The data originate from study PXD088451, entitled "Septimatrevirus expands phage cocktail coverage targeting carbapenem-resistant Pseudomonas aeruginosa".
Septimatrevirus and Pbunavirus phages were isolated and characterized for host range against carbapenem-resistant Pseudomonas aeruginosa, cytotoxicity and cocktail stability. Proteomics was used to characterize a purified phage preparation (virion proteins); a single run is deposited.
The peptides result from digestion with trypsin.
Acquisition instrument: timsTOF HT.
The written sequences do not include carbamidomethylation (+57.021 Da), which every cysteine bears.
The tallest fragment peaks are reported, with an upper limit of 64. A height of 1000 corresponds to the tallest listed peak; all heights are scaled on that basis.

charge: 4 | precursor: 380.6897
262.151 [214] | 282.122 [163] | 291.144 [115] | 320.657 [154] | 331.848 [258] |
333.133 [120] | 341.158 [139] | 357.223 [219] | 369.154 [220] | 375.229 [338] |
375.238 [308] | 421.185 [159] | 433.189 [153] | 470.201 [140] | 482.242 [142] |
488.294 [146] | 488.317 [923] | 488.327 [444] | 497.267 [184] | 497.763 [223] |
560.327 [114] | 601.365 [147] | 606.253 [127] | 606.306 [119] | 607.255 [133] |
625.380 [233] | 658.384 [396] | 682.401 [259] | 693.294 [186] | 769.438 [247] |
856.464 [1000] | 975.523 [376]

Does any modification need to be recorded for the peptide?
No reportable modification.

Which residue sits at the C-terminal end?
Arginine, written R.

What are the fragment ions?
y2 +SR 262.151; y3 +I 375.238; y4 +L 488.317; y5 +H 625.380; y6 +G 682.401; y7 +S 769.438; y8 +S 856.464; y9++ +H 497.267; y9+++ 331.848; y3-H2O 357.223; y9-H2O 975.523; internal-SGH 282.122; internal-HSSG 369.154

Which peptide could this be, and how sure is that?
YFDTHSSGHLISR (confidence 0.99)

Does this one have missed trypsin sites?
It has none.